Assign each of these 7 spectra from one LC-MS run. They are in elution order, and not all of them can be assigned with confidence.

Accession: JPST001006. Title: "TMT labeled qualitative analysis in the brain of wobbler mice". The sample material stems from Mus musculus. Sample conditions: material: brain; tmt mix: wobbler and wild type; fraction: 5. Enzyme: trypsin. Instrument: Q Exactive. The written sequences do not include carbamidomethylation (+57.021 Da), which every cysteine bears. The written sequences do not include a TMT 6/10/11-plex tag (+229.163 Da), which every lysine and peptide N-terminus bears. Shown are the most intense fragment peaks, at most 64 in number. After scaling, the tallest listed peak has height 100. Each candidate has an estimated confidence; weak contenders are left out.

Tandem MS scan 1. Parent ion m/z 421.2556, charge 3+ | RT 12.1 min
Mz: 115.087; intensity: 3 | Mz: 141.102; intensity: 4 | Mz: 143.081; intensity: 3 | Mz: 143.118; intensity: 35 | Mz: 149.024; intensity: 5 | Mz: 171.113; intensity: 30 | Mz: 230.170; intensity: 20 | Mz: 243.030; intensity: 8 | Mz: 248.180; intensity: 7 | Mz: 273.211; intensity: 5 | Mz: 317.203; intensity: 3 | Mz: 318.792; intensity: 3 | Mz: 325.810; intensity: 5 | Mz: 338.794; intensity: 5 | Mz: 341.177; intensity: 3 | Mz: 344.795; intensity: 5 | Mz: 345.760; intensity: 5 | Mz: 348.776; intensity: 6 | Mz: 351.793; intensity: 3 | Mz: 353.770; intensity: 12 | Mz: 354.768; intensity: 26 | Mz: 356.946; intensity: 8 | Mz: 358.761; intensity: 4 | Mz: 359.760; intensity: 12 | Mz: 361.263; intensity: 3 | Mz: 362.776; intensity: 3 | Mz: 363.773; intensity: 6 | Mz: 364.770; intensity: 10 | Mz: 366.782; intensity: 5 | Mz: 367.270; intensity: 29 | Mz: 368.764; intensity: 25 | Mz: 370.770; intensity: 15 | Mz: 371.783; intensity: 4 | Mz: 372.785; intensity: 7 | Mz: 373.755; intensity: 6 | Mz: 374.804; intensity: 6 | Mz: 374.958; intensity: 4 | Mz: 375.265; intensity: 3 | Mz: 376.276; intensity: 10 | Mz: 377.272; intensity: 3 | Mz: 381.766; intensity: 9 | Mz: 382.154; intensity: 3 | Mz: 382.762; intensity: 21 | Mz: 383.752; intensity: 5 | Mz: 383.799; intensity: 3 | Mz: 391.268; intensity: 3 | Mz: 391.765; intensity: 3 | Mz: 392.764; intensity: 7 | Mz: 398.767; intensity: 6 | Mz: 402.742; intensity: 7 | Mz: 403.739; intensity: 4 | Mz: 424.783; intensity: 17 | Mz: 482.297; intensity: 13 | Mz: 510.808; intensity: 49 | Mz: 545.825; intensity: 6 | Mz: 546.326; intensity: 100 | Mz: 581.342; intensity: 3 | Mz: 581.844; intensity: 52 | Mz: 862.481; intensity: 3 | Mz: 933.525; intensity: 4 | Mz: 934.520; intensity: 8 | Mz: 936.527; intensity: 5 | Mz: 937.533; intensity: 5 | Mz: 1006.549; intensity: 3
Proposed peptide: unidentified

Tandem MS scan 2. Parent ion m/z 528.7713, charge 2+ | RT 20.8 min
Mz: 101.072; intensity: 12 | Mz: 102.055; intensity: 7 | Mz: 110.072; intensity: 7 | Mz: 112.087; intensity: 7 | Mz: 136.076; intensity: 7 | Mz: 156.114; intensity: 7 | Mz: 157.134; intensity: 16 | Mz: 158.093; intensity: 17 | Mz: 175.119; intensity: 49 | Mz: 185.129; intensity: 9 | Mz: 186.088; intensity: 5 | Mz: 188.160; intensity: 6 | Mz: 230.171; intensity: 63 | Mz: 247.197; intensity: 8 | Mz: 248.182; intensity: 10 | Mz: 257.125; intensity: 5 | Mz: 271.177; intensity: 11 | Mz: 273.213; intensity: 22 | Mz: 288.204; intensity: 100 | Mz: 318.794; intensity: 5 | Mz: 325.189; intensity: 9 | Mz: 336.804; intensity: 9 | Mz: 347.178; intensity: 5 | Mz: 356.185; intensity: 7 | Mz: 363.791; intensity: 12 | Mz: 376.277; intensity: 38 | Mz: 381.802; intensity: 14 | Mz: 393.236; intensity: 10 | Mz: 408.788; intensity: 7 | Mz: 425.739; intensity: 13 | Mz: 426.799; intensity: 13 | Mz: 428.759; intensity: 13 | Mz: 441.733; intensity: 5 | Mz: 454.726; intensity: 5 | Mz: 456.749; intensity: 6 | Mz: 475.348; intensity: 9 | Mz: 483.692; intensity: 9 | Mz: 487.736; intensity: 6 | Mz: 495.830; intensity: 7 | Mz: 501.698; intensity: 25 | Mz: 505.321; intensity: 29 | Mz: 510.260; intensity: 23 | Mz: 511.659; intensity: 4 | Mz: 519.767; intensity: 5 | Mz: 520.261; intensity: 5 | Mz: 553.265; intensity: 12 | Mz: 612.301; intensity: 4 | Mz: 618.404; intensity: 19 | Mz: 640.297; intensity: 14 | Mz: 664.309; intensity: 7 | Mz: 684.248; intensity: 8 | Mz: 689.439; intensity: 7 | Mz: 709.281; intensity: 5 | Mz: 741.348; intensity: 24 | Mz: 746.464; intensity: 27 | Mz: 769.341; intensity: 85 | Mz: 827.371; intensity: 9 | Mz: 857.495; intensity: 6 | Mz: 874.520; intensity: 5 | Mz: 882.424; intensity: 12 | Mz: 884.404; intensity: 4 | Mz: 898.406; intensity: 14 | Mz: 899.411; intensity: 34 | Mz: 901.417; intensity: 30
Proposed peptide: unidentified

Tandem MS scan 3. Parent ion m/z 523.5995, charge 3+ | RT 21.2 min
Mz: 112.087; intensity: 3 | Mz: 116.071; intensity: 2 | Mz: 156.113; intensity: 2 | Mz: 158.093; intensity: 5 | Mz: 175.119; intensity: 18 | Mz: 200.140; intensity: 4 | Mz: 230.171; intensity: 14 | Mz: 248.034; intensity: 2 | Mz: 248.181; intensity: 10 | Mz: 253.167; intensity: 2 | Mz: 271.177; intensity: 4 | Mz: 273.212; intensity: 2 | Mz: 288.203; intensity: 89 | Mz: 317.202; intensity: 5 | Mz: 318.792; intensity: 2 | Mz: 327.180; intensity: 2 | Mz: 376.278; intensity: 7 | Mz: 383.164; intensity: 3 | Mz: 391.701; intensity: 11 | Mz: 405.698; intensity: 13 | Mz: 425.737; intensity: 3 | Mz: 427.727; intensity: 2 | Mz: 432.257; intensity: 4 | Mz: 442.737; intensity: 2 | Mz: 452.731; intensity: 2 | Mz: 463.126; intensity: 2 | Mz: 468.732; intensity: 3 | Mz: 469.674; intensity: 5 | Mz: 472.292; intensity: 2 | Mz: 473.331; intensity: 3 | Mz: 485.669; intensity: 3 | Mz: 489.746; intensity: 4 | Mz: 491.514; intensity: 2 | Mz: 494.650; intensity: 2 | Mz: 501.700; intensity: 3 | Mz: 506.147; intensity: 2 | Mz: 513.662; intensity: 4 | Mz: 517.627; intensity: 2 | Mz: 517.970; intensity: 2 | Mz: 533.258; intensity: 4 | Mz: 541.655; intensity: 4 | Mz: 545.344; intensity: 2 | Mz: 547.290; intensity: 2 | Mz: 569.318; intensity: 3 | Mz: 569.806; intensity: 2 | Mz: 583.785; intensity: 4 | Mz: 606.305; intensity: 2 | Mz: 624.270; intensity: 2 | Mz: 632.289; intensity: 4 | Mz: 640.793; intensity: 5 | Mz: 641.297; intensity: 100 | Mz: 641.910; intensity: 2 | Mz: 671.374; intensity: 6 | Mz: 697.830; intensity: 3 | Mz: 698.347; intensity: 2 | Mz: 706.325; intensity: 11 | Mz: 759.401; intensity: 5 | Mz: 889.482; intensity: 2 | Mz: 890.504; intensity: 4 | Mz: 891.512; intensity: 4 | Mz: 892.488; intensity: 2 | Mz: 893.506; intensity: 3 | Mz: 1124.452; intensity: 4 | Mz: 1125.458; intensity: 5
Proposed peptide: not identified

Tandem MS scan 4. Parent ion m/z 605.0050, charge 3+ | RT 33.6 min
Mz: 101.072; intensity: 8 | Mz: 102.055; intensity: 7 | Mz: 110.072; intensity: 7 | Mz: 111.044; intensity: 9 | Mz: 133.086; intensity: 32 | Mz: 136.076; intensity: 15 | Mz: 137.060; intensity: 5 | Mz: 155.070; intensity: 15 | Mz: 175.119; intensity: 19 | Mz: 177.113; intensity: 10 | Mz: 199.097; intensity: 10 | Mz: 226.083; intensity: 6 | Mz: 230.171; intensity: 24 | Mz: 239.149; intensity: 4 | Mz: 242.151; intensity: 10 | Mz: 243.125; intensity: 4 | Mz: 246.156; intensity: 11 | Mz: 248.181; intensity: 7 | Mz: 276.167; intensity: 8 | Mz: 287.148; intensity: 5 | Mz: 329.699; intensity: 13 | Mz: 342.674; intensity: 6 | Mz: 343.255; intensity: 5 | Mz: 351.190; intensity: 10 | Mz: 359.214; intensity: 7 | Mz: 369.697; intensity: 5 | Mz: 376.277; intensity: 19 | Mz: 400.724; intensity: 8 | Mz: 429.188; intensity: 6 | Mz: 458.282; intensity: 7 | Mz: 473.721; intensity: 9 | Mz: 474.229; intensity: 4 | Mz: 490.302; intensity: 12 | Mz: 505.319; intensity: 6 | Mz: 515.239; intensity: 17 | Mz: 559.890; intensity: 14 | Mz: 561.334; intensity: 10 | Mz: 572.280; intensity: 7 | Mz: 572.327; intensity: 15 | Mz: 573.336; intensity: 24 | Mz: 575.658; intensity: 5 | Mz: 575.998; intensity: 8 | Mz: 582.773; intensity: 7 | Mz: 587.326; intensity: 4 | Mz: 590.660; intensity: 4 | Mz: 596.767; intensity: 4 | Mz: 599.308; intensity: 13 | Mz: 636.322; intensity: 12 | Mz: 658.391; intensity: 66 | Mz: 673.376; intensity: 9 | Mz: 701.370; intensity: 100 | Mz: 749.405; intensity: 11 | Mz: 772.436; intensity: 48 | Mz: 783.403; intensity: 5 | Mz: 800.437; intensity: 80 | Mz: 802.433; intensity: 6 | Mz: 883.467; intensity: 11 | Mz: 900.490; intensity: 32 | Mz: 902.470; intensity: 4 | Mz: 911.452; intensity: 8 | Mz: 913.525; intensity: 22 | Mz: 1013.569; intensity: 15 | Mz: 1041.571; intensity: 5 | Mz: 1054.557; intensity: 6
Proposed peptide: EVNEVIQNPATITR
P(correct): 99%
Monoisotopic mass: 1811.9944 Da; Share of listed intensity explained: 59%; Bond coverage: 12 of 13; Protein: E3 ubiquitin-protein ligase ARIH1 (Arih1, Q9Z1K5); Species: Mus musculus
Peak annotations: {"imm. Q": 101.072, "imm. E": 102.055, "y1": 175.119, "tag ion": 230.171, "internal-IQ": 242.151, "y2": 276.167, "y6++": 329.699, "b1": 359.214, "b2": 458.282, "y4": 490.302, "y5": 561.334, "b3": 572.327, "y6": 658.391, "a4": 673.376, "b4": 701.370, "y7": 772.436, "b5-NH3": 783.403, "b5": 800.437, "y8-NH3": 883.467, "y8": 900.490, "b6": 913.525, "y9": 1013.569, "b7": 1041.571}

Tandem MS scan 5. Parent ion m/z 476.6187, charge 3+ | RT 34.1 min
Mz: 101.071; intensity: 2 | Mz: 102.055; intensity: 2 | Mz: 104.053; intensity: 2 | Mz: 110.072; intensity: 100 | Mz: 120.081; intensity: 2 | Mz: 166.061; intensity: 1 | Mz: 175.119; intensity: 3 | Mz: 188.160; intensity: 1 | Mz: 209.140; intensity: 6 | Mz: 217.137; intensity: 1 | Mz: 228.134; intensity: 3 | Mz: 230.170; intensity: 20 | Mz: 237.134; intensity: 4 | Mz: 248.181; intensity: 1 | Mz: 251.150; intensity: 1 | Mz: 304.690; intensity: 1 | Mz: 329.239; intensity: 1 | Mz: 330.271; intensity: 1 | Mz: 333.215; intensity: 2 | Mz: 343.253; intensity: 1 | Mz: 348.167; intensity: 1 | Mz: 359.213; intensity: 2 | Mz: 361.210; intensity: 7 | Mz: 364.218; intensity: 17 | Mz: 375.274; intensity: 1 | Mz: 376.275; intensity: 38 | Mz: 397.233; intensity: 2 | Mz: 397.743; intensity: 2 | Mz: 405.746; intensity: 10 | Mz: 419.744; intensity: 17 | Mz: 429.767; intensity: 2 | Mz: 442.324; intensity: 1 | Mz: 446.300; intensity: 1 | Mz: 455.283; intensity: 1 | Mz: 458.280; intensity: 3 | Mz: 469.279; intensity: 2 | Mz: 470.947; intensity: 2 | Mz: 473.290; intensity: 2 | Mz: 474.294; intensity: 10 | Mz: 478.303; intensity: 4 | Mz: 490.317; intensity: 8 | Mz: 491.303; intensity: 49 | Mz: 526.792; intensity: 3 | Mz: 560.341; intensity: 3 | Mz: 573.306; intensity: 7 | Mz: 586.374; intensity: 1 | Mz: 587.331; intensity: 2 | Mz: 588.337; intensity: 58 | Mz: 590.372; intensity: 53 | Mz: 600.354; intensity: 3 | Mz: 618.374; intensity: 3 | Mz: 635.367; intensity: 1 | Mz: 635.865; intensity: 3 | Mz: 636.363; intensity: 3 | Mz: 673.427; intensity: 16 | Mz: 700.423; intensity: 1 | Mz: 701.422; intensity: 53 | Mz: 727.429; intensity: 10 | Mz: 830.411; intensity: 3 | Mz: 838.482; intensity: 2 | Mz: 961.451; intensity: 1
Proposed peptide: MLNIHVDK
P(correct): 99%
Monoisotopic mass: 1426.8372 Da; Share of listed intensity explained: 85%; Bond coverage: 7 of 7; Protein: WD repeat-containing protein 47 (Wdr47, Q8CGF6); Species: Mus musculus
Peak annotations: {"imm. M": 104.053, "imm. H": 110.072, "internal-HV-CO": 209.140, "internal-LN": 228.134, "tag ion": 230.170, "internal-HV": 237.134, "internal-IH": 251.150, "a1": 333.215, "b1": 361.210, "y4++": 364.218, "y1": 376.275, "b5++": 419.744, "a2": 446.300, "b6++": 469.279, "precursor-NH3+++": 470.947, "y2-H2O": 473.290, "b2": 474.294, "y2": 491.303, "b7++": 526.792, "a3": 560.341, "b3": 588.337, "y3": 590.372, "a4": 673.427, "b4": 701.422, "y4": 727.429, "b5": 838.482}

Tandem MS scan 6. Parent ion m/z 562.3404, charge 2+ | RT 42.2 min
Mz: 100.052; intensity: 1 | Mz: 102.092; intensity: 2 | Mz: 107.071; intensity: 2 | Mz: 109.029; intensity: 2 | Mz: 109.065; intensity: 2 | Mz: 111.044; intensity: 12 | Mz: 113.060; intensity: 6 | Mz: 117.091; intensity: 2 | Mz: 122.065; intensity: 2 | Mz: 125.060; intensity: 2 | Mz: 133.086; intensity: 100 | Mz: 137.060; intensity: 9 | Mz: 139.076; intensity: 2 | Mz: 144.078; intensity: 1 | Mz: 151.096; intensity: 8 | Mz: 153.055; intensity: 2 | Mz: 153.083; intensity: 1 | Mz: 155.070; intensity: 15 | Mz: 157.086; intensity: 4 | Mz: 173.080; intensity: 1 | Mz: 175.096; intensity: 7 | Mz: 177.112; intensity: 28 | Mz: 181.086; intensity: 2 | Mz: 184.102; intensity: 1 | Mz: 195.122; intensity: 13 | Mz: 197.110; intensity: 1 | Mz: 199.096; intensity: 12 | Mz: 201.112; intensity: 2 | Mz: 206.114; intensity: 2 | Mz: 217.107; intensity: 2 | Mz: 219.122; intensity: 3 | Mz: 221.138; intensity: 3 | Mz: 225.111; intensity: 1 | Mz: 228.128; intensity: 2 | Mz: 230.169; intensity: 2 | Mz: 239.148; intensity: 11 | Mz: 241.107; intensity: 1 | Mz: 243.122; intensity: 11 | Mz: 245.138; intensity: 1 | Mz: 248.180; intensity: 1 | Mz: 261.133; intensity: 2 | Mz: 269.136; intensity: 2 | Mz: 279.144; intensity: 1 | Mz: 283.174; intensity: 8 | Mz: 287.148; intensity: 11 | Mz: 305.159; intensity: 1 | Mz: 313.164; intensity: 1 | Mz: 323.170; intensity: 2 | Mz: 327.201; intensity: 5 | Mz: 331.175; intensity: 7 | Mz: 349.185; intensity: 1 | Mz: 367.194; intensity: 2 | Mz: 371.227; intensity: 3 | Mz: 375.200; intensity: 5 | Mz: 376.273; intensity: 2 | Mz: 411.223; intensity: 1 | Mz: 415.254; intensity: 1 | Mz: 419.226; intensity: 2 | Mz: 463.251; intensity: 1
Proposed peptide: no reliable match

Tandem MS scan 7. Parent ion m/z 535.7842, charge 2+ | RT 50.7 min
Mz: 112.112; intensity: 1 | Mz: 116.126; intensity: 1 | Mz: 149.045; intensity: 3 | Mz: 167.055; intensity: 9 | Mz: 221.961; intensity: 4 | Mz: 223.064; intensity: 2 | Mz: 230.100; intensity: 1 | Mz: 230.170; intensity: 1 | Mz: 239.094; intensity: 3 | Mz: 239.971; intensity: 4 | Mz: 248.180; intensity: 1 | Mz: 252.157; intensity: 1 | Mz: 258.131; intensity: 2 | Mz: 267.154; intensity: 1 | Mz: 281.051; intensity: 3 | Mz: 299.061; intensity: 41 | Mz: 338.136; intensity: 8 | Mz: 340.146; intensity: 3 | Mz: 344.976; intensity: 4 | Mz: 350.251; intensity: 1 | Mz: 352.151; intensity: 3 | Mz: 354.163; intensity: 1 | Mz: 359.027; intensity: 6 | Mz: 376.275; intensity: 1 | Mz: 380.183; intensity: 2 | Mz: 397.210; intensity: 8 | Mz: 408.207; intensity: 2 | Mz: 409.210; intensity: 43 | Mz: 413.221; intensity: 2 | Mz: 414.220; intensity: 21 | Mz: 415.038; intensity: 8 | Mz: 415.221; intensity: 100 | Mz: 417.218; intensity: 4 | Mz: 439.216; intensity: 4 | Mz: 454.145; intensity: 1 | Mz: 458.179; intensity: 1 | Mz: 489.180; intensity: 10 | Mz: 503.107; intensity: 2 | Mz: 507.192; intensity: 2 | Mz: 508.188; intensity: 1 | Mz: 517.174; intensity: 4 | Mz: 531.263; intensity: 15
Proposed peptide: unassigned